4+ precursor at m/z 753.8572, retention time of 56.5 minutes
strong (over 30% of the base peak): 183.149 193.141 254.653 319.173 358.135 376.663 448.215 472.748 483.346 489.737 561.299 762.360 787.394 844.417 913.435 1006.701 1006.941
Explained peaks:
y3: 319.173
y4: 448.215
y5: 561.299
y7: 787.394
y8: 844.417
b15++: 913.435
a2: 183.149
Match: LPKEEDERVLEWDGEVDEGPELEGSR
Confidence: weak, 60%
Other possibilities: other, weak, 40%
Precursor neutral mass: 3011.400 Da

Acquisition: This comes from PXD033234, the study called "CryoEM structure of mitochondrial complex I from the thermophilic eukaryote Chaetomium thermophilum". The material is from Thermochaetoides thermophila. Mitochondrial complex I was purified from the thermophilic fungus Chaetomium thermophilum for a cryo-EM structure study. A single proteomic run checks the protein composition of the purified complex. The sample: material: purified mitochondrial complex I. Peptides were generated by digestion with trypsin. How were the spectra acquired? On Orbitrap Fusion Lumos, using HCD.